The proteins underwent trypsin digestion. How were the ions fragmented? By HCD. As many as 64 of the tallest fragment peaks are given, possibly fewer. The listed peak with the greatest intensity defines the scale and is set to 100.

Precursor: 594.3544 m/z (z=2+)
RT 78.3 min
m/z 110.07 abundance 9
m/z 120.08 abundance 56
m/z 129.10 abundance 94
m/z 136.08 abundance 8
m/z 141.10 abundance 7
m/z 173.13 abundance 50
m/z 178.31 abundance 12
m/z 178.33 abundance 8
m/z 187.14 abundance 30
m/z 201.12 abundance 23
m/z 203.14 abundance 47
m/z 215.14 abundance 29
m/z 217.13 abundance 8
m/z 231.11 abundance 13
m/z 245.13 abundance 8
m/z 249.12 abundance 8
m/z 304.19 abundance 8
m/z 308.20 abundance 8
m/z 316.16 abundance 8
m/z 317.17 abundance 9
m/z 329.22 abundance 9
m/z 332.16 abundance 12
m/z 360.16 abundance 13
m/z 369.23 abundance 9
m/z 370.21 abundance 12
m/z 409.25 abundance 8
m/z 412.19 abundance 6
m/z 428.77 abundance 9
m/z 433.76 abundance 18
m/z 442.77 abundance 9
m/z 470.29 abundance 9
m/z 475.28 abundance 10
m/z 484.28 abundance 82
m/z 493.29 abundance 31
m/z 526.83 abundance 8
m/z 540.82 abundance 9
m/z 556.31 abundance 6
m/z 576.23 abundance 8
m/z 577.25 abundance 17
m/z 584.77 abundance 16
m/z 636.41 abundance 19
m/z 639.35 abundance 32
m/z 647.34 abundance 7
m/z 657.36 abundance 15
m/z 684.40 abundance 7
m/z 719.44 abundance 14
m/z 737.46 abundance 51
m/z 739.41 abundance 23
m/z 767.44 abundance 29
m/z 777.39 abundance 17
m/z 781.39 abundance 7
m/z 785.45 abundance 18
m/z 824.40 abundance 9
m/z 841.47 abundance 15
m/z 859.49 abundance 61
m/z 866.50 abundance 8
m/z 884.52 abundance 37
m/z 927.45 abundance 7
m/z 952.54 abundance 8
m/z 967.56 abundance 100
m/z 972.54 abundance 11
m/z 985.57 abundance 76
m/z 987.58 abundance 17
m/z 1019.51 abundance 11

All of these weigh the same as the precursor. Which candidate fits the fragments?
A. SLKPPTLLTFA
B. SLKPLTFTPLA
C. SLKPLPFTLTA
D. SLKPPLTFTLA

Candidate D. The b and y ion matches total 6 for A, 7 for B, 8 for C and 13 for D.

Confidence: almost certain
Peak annotations:
967.56  b9-H2O
484.28  b9-H2O^2
985.57  b9
859.49  y8
120.08  immonium F
737.46  b7
173.13  a2
203.14  y2
884.52  b8
493.29  b9^2
187.14  LT-CO internal
215.14  LT internal
201.12  b2
636.41  b6
433.76  b8-H2O^2
987.58  y9
841.47  y8-H2O
657.36  PPLTFT internal
719.44  b7-H2O
231.11  TF-H2O internal
369.23  b7^2
442.77  b8^2
540.82  b10-H2O^2
329.22  b3
249.12  TF internal
409.25  b4-NH3
866.50  b8-H2O
308.20  PPL internal
304.19  y3